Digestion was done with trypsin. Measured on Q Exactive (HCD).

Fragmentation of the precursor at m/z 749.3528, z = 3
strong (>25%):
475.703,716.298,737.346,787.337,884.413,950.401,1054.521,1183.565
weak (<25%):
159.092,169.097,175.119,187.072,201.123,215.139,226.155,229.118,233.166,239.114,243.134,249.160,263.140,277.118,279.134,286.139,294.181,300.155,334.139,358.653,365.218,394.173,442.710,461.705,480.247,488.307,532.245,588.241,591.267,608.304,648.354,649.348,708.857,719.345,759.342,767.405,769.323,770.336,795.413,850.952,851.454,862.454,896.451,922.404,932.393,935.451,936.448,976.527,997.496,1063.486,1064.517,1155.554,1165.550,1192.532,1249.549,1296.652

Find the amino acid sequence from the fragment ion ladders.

Neutral mass 2245.037 Da (precursor m/z 749.3528, 3+).

y series | from C-terminus | start H2O + H+ (19.018):
y2 294.181: +275.163 = possibly F + K (order not shown)
y3 365.218: +71.037 = A
y4 480.247: +115.029 = D
y5 608.304: +128.057 = Q
y6 737.346: +129.042 = E
y7 884.413: +147.067 = F
y8 997.496: +113.083 = L/I
y9 1054.521: +57.025 = G
y10 1183.565: +129.044 = E
y11 1296.652: +113.087 = L/I
MH+ exceeds the last y ion by 949.39, corresponding to a gap of unknown composition

From a start of one proton (1.007), the b ions read from the N-terminal end:
b2 239.114: +238.107 = possibly H + T (order not shown)
b ion 588.241: +349.127 = possibly W + Y (order not shown)
b ion 716.298: +128.057 = Q
b ion 787.337: +71.039 = A
b ion 950.401: +163.064 = Y
b ion 1063.486: +113.085 = L/I
b ion 1192.532: +129.046 = E
b ion 1249.549: +57.017 = G

Sequence with mass gaps: <238.107><349.127>QAYLEGLFEQDA<275.163>. L = Leu or Ile.

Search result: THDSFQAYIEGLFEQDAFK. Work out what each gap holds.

TH weighs 238.107, for the gap of 238.107.
DSF weighs 349.127, for the gap of 349.127.
FK weighs 275.163, for the gap of 275.163.
The whole peptide comes to 2245.033 Da, against 2245.037 measured.

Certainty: 0.99
Annotated peaks:
* 787.34 = b7
* 950.40 = b8
* 884.41 = y7
* 1054.52 = y9
* 1183.57 = y10
* 737.35 = y6
* 716.30 = b6
* 475.70 = b8^2+
* 394.17 = b7^2+
* 608.30 = y5
* 480.25 = y4
* 1249.55 = b11
* 300.16 = int(IEG)
* 1063.49 = b9
* 358.65 = b6^2+
* 997.50 = y8
* 365.22 = y3
* 243.13 = int(IE)
* 294.18 = y2
* 1296.65 = y11
* 277.12 = int(FE)
* 1165.55 = y10-H2O
* 769.32 = b7-H2O
* 215.14 = int(IE-CO)
* 922.40 = a8
* 932.39 = b8-H2O
* 239.11 = b2
* 588.24 = b5
* 759.34 = a7
* 442.71 = y7^2+
* 532.25 = b9^2+
* 187.07 = int(EG)
* 1192.53 = b10
* 334.14 = int(DAF)